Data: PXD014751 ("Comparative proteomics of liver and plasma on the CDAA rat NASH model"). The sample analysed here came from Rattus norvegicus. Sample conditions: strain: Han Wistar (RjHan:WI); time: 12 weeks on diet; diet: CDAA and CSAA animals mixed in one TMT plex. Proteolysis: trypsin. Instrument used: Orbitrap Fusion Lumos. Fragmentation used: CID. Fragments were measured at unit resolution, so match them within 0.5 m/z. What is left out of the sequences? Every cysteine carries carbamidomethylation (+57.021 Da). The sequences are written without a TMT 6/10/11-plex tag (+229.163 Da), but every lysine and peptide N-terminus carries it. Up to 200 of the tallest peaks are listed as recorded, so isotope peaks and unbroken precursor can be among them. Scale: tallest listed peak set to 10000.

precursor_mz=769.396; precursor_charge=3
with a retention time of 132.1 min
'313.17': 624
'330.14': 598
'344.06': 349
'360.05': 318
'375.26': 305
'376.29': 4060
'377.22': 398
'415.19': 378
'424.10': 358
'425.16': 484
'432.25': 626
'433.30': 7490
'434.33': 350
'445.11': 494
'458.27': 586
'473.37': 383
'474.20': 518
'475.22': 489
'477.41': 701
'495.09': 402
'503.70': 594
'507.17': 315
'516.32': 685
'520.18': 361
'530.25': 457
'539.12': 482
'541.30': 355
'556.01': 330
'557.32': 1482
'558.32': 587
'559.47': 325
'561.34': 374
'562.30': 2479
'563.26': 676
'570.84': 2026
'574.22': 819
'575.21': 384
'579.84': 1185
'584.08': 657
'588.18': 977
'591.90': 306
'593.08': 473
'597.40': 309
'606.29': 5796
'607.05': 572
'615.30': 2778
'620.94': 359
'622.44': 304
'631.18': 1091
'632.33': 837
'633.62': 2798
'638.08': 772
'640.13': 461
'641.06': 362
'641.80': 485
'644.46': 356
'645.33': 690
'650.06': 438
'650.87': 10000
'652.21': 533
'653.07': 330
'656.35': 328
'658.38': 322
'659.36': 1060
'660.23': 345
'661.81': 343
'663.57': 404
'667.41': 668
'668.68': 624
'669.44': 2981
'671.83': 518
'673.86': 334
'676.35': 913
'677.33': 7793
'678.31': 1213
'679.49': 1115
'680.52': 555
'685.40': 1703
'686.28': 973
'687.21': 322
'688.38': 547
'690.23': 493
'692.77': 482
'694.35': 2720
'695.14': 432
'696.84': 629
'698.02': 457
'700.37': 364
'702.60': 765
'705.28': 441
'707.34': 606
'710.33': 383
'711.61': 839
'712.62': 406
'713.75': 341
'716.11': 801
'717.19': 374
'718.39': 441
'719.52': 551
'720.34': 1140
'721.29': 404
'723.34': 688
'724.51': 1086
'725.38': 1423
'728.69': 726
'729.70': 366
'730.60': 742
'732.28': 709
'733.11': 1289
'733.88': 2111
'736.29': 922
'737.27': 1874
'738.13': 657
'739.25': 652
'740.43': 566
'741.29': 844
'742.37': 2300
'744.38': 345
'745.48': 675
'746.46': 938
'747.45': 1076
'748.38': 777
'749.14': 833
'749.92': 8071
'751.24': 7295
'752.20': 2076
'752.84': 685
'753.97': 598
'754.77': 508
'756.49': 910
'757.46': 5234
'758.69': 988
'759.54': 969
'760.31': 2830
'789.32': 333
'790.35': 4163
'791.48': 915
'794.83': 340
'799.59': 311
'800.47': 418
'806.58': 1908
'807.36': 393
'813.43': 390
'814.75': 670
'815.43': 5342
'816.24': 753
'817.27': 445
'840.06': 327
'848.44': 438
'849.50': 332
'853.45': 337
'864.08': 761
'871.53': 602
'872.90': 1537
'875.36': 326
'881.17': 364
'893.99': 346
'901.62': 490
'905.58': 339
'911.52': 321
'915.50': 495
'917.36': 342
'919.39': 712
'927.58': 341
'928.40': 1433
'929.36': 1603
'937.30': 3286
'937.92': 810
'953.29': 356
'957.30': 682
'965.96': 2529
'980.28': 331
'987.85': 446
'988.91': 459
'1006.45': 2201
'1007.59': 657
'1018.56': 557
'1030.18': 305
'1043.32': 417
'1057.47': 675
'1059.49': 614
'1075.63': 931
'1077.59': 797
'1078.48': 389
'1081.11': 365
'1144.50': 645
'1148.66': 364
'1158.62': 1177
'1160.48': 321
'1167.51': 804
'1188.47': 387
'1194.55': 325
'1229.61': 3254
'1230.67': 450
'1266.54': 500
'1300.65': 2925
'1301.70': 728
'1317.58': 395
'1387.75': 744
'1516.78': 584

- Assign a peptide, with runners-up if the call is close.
  EVVENEQTAASELDEGK
Match probability: 0.99

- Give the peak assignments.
  376.29 y1 | 433.30 y2 | 562.30 y3 | 677.33 y4 | 790.35 y5 | 919.39 y6 | 1006.45 y7 | 1077.59 y8 | 1148.66 y9 | 458.27 b2 | 557.32 b3 | 800.47 b5 | 929.36 b6 | 1057.47 b7 | 1158.62 b8 | 579.84 b8(2+) | 1229.61 b9 | 615.30 b9(2+) | 1300.65 b10 | 650.87 b10(2+) | 1387.75 b11 | 694.35 b11(2+) | 1516.78 b12 | 815.43 b13(2+) | 872.90 b14(2+) | 937.30 b15(2+) | 659.36 y4-H2O | 570.84 b8-H2O(2+) | 606.29 b9-H2O(2+) | 685.40 b11-H2O(2+) | 749.92 b12-H2O(2+) | 806.58 b13-H2O(2+) | 928.40 b15-H2O(2+) | 377.22 y1 iso1 | 434.33 y2 iso1 | 558.32 b3 iso1 | 563.26 y3 iso1 | 660.23 y4-H2O iso1 | 678.31 y4 iso1 | 791.48 y5 iso1 | 1007.59 y7 iso1 | 1078.48 y8 iso1 | 1230.67 b9 iso1 | 1301.70 b10 iso1

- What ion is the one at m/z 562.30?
  Identity of m/z 562.30: y3 - the last 3 residues (EGK), charge 1+.

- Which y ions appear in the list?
  y1, y2, y3, y4, y5, y6, y7, y8 and y9.

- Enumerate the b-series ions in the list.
  b2, b3, b5, b6, b7, b8, b9, b10, b11, b12, b13, b14 and b15.